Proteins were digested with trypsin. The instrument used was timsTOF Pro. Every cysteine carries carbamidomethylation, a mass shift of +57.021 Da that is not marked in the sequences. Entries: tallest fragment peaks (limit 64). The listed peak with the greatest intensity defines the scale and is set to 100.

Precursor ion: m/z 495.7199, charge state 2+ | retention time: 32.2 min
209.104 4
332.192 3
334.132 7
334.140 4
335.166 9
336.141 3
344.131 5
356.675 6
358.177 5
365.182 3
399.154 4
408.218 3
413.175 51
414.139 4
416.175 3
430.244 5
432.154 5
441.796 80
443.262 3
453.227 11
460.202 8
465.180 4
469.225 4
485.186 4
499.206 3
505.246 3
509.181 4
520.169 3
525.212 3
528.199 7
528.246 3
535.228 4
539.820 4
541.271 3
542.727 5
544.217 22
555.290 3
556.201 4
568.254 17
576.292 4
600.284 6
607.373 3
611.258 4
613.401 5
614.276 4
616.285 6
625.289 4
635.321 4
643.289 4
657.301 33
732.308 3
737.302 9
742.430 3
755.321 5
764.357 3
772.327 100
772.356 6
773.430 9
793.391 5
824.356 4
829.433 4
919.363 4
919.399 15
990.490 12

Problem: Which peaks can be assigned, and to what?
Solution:
413.175: y4
544.217: y5 +M
657.301: y6 +L
772.327: y7 +D
919.399: y8 +F
460.202: y8²⁺
334.140: b3 +AFD
453.227: internal LMHA

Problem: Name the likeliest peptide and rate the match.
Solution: AFDLMHAGE
How sure: 0.99
Close rivals: n/a

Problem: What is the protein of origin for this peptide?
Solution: S-(hydroxymethyl)glutathione dehydrogenase (CCNA_02601, A0A0H3CCJ0), residues 353 to 361.